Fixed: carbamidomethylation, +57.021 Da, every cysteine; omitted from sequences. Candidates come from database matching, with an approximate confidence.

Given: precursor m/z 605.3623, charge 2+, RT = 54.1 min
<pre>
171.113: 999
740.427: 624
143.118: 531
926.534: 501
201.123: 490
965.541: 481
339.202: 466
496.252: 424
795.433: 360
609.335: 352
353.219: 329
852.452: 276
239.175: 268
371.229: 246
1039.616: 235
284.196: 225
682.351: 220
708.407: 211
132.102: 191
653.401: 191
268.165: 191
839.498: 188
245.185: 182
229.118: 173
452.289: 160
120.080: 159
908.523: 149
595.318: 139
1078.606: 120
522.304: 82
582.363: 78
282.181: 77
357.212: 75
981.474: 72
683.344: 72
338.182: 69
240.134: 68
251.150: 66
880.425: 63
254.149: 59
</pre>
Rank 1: VALSVSASHLLL (prob. 99%)
Elemental formula: C55H96N14O16 | Mass error: -2.3 ppm | Intensity explained: 64% | Cleavages seen: 9 of 11 | Protein's organism: Homo sapiens | Precursor neutral mass: 1208.710 Da
Peak assignments: 132.10 y1, 143.12 a2, 171.11 b2, 201.12 int. LS, 245.19 y2, 251.15 int. HL, 284.20 b3, 338.18 int. SHL, 353.22 b4-H2O, 371.23 b4, 452.29 b5-H2O, 582.36 y5, 653.40 y6, 740.43 y7, 839.50 y8, 852.45 b9, 908.52 y9-H2O, 926.53 y9, 965.54 b10, 1039.62 y10, 1078.61 b11

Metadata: organism=Homo sapiens. Peptides were fragmented with HCD.